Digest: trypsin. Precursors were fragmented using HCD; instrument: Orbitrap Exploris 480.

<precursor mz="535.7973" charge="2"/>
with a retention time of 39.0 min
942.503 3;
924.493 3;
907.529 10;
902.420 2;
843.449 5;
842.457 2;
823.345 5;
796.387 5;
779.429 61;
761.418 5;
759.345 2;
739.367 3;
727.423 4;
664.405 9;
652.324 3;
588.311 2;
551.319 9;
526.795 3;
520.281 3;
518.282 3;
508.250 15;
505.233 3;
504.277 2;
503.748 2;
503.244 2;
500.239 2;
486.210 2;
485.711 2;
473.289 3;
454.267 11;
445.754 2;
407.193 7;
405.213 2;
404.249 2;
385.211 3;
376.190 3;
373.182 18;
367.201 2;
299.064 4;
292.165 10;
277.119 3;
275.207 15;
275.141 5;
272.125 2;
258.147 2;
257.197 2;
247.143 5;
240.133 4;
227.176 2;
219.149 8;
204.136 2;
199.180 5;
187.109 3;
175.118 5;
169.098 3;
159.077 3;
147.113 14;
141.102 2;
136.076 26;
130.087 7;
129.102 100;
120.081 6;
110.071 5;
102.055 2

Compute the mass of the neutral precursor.
In daltons, 1069.580, from (m/z − 1.00728) × 2.

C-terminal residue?
K (lysine).

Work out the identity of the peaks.
y1 +K = 147.11, y2 +K = 275.21, y3 +E = 404.25, y4 +F = 551.32, y5 +I = 664.41, y6 +D = 779.43, y7 +K = 907.53, y7++ = 454.27, b2 +YK = 292.17, b3 +D = 407.19, b4 +I = 520.28, b6 +FE = 796.39, b7 +K = 924.49, y1-H2O = 129.10, y1-NH3 = 130.09, y2-H2O = 257.20, y6-H2O = 761.42, y7-NH3++ = 445.75, b2-NH3 = 275.14, b4-NH3 = 503.24, precursor-H2O++ = 526.80, int EK-H2O = 240.13, int EK = 258.15, int FE = 277.12, int FEK = 405.21, int DIFE = 505.23, Imm-E = 102.06, Imm-F = 120.08, Imm-Y = 136.08

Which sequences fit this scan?
YKDIFEKK, almost certain, 99%

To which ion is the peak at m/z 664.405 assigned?
m/z 664.405 is labelled y5, which refers to the last 5 residues (IFEKK), charge 1+.

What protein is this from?
Dihydrolipoyllysine-residue succinyltransferase component of 2-oxoglutarate dehydrogenase complex (citM, Q1MAW6, Rhizobium johnstonii), residues 240 to 247; number of other genes with the same peptide: 11.

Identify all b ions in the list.
b2, b3, b4, b6 and b7.